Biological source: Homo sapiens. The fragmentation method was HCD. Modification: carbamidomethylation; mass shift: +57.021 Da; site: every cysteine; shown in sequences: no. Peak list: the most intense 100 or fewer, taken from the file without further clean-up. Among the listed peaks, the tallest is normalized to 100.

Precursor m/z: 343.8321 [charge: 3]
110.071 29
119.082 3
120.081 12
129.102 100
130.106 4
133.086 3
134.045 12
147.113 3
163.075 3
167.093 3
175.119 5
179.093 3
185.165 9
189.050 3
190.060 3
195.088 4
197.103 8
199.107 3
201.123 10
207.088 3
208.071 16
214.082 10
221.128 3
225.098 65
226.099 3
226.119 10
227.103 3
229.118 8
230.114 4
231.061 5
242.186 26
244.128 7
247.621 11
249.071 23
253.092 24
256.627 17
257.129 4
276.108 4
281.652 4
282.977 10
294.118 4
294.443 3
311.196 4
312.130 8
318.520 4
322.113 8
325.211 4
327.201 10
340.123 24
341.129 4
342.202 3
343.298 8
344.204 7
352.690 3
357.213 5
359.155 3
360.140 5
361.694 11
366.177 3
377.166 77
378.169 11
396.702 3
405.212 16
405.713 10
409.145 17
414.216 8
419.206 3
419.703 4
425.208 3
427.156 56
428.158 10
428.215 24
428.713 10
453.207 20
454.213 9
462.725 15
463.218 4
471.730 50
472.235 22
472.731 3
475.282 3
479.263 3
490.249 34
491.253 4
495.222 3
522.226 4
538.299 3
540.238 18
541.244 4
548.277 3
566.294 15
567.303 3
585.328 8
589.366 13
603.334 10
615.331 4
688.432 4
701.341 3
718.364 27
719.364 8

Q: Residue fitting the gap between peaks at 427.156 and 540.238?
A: That is a gap of 113.082, so it matches leucine or isoleucine (L/I) (residue mass 113.084).

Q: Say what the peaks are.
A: 110.071 (imm. H); 134.045 (y1); 197.103 (int(SH-CO)); 201.123 (int(DL-CO)); 207.088 (int(SH-H2O)); 214.082 (b4^2+); 225.098 (int(SH)); 226.099 (int(SH) 13C); 229.118 (int(DL)); 231.061 (y2-H2O); 242.186 (int(LK)); 244.128 (int(KD)); 249.071 (y2); 253.092 (int(HD)); 294.118 (b3-H2O); 312.130 (b3); 322.113 (int(SHD-H2O)); 340.123 (int(SHD)); 341.129 (int(SHD) 13C); 342.202 (int(DLL)); 357.213 (int(LKD)); 359.155 (y3-H2O); 360.140 (y3-NH3); 366.177 (int(HDL)); 377.166 (y3); 378.169 (y3 13C); 409.145 (b4-H2O); 419.206 (y7-H2O^2+); 419.703 (y7-NH3^2+); 427.156 (b4); 428.158 (b4 13C); 428.215 (y7^2+); 428.713 (y7^2+ 13C); 453.207 (int(SHDL)); 454.213 (int(SHDL) 13C); 462.725 (y8-H2O^2+); 463.218 (y8-NH3^2+); 471.730 (y8^2+); 472.235 (y8^2+ 13C); 479.263 (int(HDLL)); 490.249 (y4); 491.253 (y4 13C); 522.226 (b5-H2O); 540.238 (b5); 541.244 (b5 13C); 585.328 (y5-H2O); 603.334 (y5); 718.364 (y6); 719.364 (y6 13C)

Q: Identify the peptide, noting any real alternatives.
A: SSHDLLKDD, 99%

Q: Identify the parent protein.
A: Spliceosome-associated protein CWC27 homolog (CWC27, Q6UX04), residues 231 to 239.

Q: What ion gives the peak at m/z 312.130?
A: The peak at m/z 312.130 is the ion b3, which here means the first 3 residues (SSH), charge 1+.

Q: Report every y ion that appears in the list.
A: y1, y2, y3, y4, y5, y6, y7 and y8.

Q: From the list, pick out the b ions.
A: b3, b4 and b5.